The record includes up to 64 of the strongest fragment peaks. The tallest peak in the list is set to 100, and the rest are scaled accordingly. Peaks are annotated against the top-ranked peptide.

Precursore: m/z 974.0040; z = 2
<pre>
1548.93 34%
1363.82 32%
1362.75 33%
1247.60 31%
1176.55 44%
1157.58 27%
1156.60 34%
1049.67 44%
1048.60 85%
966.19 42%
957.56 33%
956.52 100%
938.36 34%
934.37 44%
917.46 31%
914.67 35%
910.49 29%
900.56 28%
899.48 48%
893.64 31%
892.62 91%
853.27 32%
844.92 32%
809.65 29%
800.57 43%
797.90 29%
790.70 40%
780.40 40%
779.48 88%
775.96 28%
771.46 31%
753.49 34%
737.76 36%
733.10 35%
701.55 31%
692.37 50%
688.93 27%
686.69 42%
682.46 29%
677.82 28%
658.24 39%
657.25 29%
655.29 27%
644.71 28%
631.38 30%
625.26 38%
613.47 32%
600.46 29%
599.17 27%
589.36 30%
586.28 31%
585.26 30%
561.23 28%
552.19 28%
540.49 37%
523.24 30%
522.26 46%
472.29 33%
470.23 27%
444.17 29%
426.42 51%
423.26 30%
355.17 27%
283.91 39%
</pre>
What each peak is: 522.26 (y4), 692.37 (y6), 779.48 (y7), 892.62 (y8), 1048.60 (y10), 1176.55 (y11), 1247.60 (y12), 1362.75 (y13), 1548.93 (y15), 917.46 (y18 2+), 585.26 (b6), 771.46 (b8), 899.48 (b9), 956.52 (b10), 780.40 (y7 iso1), 893.64 (y8 iso1), 900.56 (b9 iso1), 957.56 (b10 iso1), 1049.67 (y10 iso1), 1363.82 (y13 iso1)
Proposed peptides:
1. LGIDGEDAQGVISGIDFLK, 0.99
Formula: C86H139N21O30
Calculated mass: 1945.9997 Da
Intensity explained: 40%
Precursor neutral mass: 1945.993 Da

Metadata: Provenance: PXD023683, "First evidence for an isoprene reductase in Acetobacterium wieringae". Experimental condition: organism: enrichment culture (Acetobacterium wieringae and Comamonas sp.); material: cells; medium: H2/bicarbonate minimal medium; treatment: no isoprene; time: 10 days. Peptides were generated by digestion with trypsin. Fragment spectra were generated by HCD and measured on Orbitrap Fusion Lumos. Expect fragment mass errors of up to 0.5 m/z.